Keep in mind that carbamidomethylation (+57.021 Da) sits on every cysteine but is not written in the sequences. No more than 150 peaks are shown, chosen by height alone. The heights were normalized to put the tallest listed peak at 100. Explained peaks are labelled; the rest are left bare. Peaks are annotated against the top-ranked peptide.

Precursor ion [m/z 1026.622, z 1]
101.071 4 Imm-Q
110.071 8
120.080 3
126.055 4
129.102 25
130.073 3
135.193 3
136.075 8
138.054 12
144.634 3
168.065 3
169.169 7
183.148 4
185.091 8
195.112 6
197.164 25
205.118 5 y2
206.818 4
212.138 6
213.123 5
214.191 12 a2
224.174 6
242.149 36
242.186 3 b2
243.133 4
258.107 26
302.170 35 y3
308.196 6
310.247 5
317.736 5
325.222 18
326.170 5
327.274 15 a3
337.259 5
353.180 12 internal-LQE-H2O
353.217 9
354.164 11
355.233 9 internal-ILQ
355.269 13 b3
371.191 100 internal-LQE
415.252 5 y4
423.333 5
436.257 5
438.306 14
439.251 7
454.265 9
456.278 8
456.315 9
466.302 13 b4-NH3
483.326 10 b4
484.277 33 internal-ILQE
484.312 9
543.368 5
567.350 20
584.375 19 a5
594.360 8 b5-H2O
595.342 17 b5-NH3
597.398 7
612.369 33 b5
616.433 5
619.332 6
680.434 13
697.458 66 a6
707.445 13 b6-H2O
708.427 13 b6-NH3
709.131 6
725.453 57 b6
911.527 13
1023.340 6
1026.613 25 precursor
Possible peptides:
1) KILQELPSV (very strong)
Modifications: none
Molecular formula: C47H83N11O14
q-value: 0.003
Measured neutral mass: 1025.615 Da

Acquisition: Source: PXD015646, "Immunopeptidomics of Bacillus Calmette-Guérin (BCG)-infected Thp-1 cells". Sample details: organism: Homo sapiens infected with Mycobacterium bovis BCG; strain: THP-1; material: macrophage-like cells (PMA-differentiated); treatment: infection with BCG-GFP; extract: HLA class I-bound peptides (W6/32 immunoprecipitation); fraction: pooled even HPLC fractions. No enzymatic digestion preceded the measurement of these peptides. Mass spectrometer used: Orbitrap Fusion Lumos.